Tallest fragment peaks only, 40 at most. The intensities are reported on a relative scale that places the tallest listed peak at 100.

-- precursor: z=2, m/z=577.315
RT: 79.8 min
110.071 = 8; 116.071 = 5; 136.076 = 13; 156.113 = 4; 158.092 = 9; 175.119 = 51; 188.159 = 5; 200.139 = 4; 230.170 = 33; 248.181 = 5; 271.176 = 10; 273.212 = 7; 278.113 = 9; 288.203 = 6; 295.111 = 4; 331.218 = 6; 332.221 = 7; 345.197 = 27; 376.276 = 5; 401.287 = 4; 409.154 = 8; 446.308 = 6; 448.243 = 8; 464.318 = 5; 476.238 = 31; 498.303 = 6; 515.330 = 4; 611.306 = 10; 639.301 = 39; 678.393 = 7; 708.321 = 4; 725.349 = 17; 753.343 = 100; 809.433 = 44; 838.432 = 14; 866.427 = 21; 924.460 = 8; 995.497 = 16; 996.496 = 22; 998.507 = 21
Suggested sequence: (tmt)-DMYNIIR
How sure: 0.99
Competing matches: none close
PTMs: a TMT 6/10/11-plex tag on the N-terminus | Molecular formula: C48[13C]4H85N12[15N]O14S | Cleavages seen: 6 of 6 | Source protein: Holocytochrome c-type synthase (Hccs, P53702) | Position in protein: 150-156
Ions assigned: 175.119 -> y1 | 288.203 -> y2 | 401.287 -> y3 | 515.330 -> y4 | 678.393 -> y5 | 809.433 -> y6 | 345.197 -> b1 | 476.238 -> b2 | 639.301 -> b3 | 753.343 -> b4 | 866.427 -> b5 | 158.092 -> y1-17 | 271.176 -> y2-17 | 498.303 -> y4-17 | 448.243 -> a2 | 611.306 -> a3 | 725.349 -> a4 | 838.432 -> a5 | 278.113 -> internal-YN | 295.111 -> internal-MY | 409.154 -> internal-MYN | 136.076 -> imm(Y) | 230.170 -> whole tag

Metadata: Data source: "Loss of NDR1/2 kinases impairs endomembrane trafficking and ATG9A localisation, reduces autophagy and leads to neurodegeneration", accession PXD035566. Organism of origin: Mus musculus. Sample conditions: strain: C57BL/6J background; material: hippocampus; time: postnatal day 20; extract: total proteome (phospho-enrichment flow-through), high-pH reversed-phase fraction; tmt mix: 5 control and 5 Ndr1/2 double knockout hippocampi; fraction: high-pH fraction 4. Digestion: trypsin. The spectra come from Orbitrap Eclipse, and fragmentation was by HCD.